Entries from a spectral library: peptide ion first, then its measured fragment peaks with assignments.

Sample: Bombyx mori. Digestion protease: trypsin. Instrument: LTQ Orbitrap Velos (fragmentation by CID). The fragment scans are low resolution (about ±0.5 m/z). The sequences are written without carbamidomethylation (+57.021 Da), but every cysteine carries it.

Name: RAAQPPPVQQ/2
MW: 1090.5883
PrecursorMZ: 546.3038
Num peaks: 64
175.17 4
223.26 2
240.30 5
241.34 4
257.27 5 y2-H2O
258.23 10 y2-NH3
262.30 2
270.50 4
275.33 11 y2
276.63 3
289.40 2
299.39 9 b3
304.37 3
310.32 2
315.27 3
342.46 5
374.34 5 y3
396.51 2
414.30 9
417.31 2
419.33 3
423.55 2
426.43 3
427.35 100 b4
428.39 14 b4 M+1
432.00 8
449.99 4
464.22 5
464.99 3
471.28 5 y4
486.73 5
502.03 4
506.02 3
511.36 6
513.54 3
515.49 2
519.52 9
524.42 7 b5
525.41 2 b5 M+1
526.42 3
528.18 13
529.21 21
536.56 4
537.80 2
568.43 8 y5
569.37 4
573.41 4
593.31 3
621.47 3 b6
640.55 3
648.50 8 y6-NH3
649.45 6
665.46 91 y6
666.47 26 y6 M+1
679.52 9
718.51 2 b7
793.71 4
817.58 53 b8
818.68 15 b8 M+1
832.73 2
850.55 2
865.44 2
945.68 36 b9
946.65 27 b9 M+1
Conf.: very strong

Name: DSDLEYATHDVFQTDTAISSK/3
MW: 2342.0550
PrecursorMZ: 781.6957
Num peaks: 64
276.33 15
321.28 47 y3
411.58 11
431.35 14 b4
434.40 17 y4
443.41 12
493.52 15
521.20 19
524.15 10
531.83 27
540.40 13
546.49 14
551.43 11
600.86 11
606.42 25 y6
607.56 15
625.56 11
653.94 17
662.59 11
663.30 11
669.53 11
673.79 17
674.51 24
677.50 15
688.09 10
703.45 23 y7-H2O
721.51 60 y7
722.55 12 y7 M+1
724.56 21
728.58 22
751.19 10
764.24 13
765.29 12
794.47 17 b7
822.55 100 y8
823.67 46 y8 M+1
847.94 10
869.64 11 b15++
888.62 20
889.55 26
895.41 18 b8
916.78 12
932.90 13
947.16 41
950.71 71 y9
951.70 27 y9 M+1
952.61 12
956.16 17
957.29 11
1071.79 10
1077.20 10
1079.71 43
1080.74 36
1081.86 10
1087.73 11
1088.72 19
1097.68 31 y10
1101.75 14
1133.22 10
1147.46 22 b10
1246.68 95 b11
1247.66 57 b11 M+1
1248.84 15
1415.82 14
Conf.: very strong

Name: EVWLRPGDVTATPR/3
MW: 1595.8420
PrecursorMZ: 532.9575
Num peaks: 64
183.15 8
201.15 9
215.27 8
229.25 8 b2
272.30 9 y2
319.28 7
373.34 29 y3
381.39 11
383.43 8
397.37 29 b3-H2O
398.39 7 b3-H2O M+1
409.36 9
413.39 8
419.03 11
426.38 19 y4-H2O
427.34 10
428.43 12
438.32 7
444.42 54 y4
445.39 12 y4 M+1
447.04 16
457.36 32 y9++
463.63 11
470.24 10
471.27 10
473.38 22
482.48 6
488.37 13
489.34 20
490.41 7
491.31 12
492.44 9
497.45 7
504.39 15
505.48 7
506.33 11
510.42 41 b4-H2O
514.41 41
515.38 71
516.32 40
518.12 14 b9-H2O++
523.78 14
545.39 100 y5
546.47 14 y5 M+1
552.62 21
557.53 7
591.93 15 y11++
595.12 15
644.61 29 y6
662.02 9
666.57 48 b5-H2O
667.56 23 b5-H2O M+1
685.13 42 y12++
685.93 7
723.86 8
754.71 7
798.64 7 y8-H2O
851.59 16
913.66 16 y9
914.69 16
935.67 65
936.70 21
1034.88 37
1035.80 22
Conf.: very strong

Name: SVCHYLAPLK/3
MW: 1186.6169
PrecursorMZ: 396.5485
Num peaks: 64
130.20 1
141.12 1
147.20 2 y1
159.09 93 a2
160.13 8
169.04 2
186.37 2
187.08 46 b2
188.27 3
214.94 3
231.34 2
261.20 2
264.29 2
276.32 1
277.32 2
297.19 1
298.21 3
301.26 2
310.15 3
324.35 2
325.32 1
336.28 2
337.28 5
338.31 8
339.27 3
340.21 2
350.26 1
351.33 5
352.20 4
353.30 6
354.29 3
355.46 8
356.32 3
357.42 23 y3
358.45 5 y3 M+1
366.99 6
368.26 3
369.41 4
370.31 2
378.27 14
379.22 25
380.42 11
385.26 2
421.42 1
428.37 31 y4
429.27 8 y4 M+1
430.47 1
433.15 2
464.73 2 b8++
484.26 2
492.39 4
493.39 5
501.44 100 y8++
502.32 3
521.37 1
529.42 2
530.51 2
541.44 3 y5
542.40 3
574.37 2
645.32 2
661.38 2
704.50 2 y6
832.56 2
Conf.: very strong

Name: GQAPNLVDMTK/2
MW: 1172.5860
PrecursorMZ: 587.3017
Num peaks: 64
186.13 13 b2
195.14 3
240.33 3 b3-NH3
242.23 4
248.37 8 y2
257.23 28 b3
258.23 4
300.13 3
355.34 2
379.41 11 y3
411.39 3
430.51 2
440.75 2
459.43 5
460.34 2
469.74 4
476.43 5
494.21 16 y4
495.20 4 y4 M+1
503.33 3
512.03 3
524.77 6
528.47 4
533.78 3
543.37 4
544.50 3
545.49 4
546.33 3
552.60 3
557.46 2
564.44 6 b6-NH3
565.21 3
568.72 12
569.64 15
570.49 16
578.50 4
593.52 6 y5
594.98 2
619.63 6
647.50 3
650.46 3
663.46 8 b7-NH3
664.64 2 b7-NH3 M+1
670.49 3
680.59 3 b7
681.42 4
692.66 4
778.80 4
809.92 2
821.52 2
826.31 2
848.97 4
912.68 3
917.57 100 y8
918.65 28 y8 M+1
926.76 4
927.67 4
943.77 3
944.78 4
962.63 2
978.68 2
988.62 47 y9
989.69 20 y9 M+1
1027.79 4
Conf.: very strong

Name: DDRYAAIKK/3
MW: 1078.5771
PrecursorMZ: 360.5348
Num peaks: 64
120.13 12
129.15 30 y1-H2O
130.13 13
147.13 14 y1
157.17 27
175.18 34
184.27 10
186.21 28
187.12 21
199.29 11
200.95 23
213.37 12
214.28 38
217.16 10
229.54 13
231.11 17 b2
235.19 12
253.12 12
255.23 43
261.54 20
263.43 24
266.02 34 y5++
267.00 12
275.29 23 y2
297.29 31
301.33 32
305.28 12
307.29 51
309.55 13
316.22 25
317.20 11
318.25 11
319.08 35
325.32 17
326.25 13
327.34 10
329.40 55
331.27 14
332.35 22
337.07 17
338.22 16
342.32 68
343.25 100
344.40 21
352.07 14
377.27 16
383.44 12
388.53 40 y3
389.47 11 y3 M+1
425.75 24
458.33 16
459.49 90 y4
460.54 30 y4 M+1
483.05 11 y8++
483.81 11
506.31 41
507.37 18
512.41 13
521.19 33
523.47 11
536.26 11
550.21 54 b4
615.39 17
621.35 32 b5
Conf.: very strong